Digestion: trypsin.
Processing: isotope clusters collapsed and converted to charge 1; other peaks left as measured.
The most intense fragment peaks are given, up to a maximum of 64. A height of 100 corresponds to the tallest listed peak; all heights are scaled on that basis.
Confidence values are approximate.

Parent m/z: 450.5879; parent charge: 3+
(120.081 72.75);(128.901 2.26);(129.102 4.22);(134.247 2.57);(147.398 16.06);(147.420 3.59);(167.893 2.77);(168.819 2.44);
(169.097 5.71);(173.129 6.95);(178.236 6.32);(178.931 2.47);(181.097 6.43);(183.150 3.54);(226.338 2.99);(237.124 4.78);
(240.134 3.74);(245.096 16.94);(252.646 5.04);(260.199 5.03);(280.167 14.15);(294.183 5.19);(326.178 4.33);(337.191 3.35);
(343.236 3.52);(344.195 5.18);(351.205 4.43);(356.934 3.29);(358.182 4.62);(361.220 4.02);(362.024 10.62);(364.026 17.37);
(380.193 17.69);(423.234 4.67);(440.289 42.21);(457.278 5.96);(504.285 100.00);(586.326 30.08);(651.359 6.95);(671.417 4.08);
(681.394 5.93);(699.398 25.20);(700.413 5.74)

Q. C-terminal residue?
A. That is lysine (K).

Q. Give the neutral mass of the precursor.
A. That works out to 1348.742 Da: (m/z − 1.00728) × 3.

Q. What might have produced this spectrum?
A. KNTLELFPM(+15.99)LK
Assignment confidence: 99%
Competing matches: none in contention

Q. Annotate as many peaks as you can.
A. [(504.285, "y4"), (120.081, "imm F"), (440.289, "y4-CH4SO"), (586.326, "b5"), (699.398, "b6"), (245.096, "int PM(+15.99)"), (651.359, "y5"), (457.278, "b4"), (681.394, "b6-H2O"), (294.183, "y5-CH4SO^2+"), (344.195, "b3"), (252.646, "y4^2+"), (260.199, "y2"), (358.182, "int PM(+15.99)L"), (326.178, "y5^2+"), (129.102, "y1-H2O"), (343.236, "y3-CH4SO")]